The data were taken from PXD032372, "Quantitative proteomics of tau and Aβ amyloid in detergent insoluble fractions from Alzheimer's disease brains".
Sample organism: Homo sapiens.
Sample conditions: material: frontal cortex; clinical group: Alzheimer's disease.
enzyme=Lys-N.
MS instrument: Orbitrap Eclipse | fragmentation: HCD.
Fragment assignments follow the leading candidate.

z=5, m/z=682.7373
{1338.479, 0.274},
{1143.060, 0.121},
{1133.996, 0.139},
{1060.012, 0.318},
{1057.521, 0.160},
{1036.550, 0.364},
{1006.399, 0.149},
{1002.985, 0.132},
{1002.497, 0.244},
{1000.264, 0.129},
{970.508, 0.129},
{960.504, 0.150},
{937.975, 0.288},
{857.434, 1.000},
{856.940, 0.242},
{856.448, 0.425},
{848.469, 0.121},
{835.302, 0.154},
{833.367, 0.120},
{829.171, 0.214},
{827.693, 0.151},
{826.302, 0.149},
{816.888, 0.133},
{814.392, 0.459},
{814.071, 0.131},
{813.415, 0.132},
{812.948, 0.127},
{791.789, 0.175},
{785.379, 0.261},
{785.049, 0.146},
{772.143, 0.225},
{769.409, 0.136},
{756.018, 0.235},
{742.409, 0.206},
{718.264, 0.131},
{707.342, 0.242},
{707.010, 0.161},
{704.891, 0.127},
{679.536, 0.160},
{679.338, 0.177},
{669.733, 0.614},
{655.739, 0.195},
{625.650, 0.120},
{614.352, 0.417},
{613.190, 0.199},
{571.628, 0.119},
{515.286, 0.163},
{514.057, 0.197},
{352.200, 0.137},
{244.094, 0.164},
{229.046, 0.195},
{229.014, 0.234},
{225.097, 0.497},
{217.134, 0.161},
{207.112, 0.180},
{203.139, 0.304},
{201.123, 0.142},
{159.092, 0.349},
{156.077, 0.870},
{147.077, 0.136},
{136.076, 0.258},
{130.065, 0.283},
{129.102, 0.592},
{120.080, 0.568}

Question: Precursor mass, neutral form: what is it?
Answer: The m/z less the proton mass (1.00728), all multiplied by 5, is 3408.650 Da.

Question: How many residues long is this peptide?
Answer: Residues: 30.

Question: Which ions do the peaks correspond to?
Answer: y1 +H 156.077; y3 +PV 352.200; y12^2 704.891; y13^2 +E 769.409; y15^2 +SS 856.448; y16^2 +Y 937.975; y16^3 625.650; y17^2 +E 1002.497; y18^2 +D 1060.012; y18^3 707.010; y19^3 +F 756.018; y20^3 +S 785.049; b5 515.286; b6 +V 614.352; b7 +Q 742.409; b8 +D 857.434; b9 +L 970.508; precursor-NH3^5 679.338; internal LS 201.123; internal QD 244.094; imm(F) 120.080; imm(Y) 136.076; imm(W) 159.092; precursor-NH3^5 iso1 679.536; y18^3 iso1 707.342; y20^3 iso1 785.379

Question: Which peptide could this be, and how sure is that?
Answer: KLGESVQDLSSFDEYSSELKSGRLEWSPVH - 0.99

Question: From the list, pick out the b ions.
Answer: b5, b6, b7, b8 and b9.

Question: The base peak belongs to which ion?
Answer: Peak m/z 857.434 -> b8: the first 8 residues (KLGESVQD), charge 1+.